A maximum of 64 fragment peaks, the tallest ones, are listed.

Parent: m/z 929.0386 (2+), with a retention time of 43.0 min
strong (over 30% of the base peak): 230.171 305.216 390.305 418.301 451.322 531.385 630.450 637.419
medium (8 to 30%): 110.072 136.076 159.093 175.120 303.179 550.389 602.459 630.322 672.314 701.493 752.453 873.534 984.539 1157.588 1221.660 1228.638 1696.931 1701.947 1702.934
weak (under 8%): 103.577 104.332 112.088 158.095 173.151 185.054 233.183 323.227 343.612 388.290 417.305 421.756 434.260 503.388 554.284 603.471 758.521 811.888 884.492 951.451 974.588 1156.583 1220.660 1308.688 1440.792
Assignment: [TMTpro]-ILVAGDTMDSVK[TMTpro]
How sure: 99%
Formula: C69[13C]14H143N15[15N]4O25S; Calculated monoisotopic mass: 1856.0574 Da; Precursor mass error: +2.8 ppm; Bond coverage: 11 of 11; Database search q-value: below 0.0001; Observed mass: 1856.063 Da; Residues the ladder does not order: none
Fragment annotation: whole tag (305.216); a1+ (390.305); b1+ (418.301); y1+ (451.322); a2+ (503.388); b2+ (531.385); y2+ (550.389); a3+ (602.459); b3+ (630.450); y3+ (637.419); b4+ (701.493); y4+ (752.453); b5+ (758.521); b6+ (873.534); b7+ (974.588); y6+ (984.539); y8+ (1156.583); b9+ (1220.660); y10-H2O+ (1308.688)

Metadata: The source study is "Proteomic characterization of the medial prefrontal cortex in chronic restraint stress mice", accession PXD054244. This sample is of Mus musculus origin. Sample details: material: medial prefrontal cortex. Proteins were digested with trypsin. Mass spectrometer used: Orbitrap Fusion Lumos.